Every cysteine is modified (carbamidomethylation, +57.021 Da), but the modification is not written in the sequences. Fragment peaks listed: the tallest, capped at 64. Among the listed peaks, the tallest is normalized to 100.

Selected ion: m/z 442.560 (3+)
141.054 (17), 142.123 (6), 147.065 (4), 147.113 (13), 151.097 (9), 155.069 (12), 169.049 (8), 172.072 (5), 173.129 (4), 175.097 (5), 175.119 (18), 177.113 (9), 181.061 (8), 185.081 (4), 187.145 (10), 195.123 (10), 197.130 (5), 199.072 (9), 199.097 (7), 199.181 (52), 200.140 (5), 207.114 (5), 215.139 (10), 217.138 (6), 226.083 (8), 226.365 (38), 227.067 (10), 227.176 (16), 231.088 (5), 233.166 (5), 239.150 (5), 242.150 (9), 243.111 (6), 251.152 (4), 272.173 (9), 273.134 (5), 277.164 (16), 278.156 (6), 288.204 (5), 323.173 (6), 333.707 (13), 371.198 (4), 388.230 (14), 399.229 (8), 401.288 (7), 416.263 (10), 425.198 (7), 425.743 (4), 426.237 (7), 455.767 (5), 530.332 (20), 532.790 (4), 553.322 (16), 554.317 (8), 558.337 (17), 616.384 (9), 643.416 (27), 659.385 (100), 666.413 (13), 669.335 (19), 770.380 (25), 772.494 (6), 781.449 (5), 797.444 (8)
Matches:
  EDGNLMLHLQR 0.99
Mods: none | Formula: C55H92N18O18S | Calculated monoisotopic mass: 1324.6558 Da | Matched intensity: 16% | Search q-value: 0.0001 | From protein: TNFAIP3-interacting protein 1 (TNIP1, Q15025) | Protein's organism: Homo sapiens
Interpreted peaks: 175.119 [y1], 416.263 [y3], 553.322 [y4], 277.164 [y4++], 666.413 [y5], 333.707 [y5++], 797.444 [y6], 399.229 [y6++], 455.767 [y7++], 532.790 [y9-NH3++], 227.067 [b2-H2O]

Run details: Source organism: Homo sapiens. Sample details: strain: MCF7; material: cells; extract: pan-14-3-3 immunoprecipitation. Proteins were subjected to digestion with trypsin. Setup: Orbitrap Exploris 480, HCD.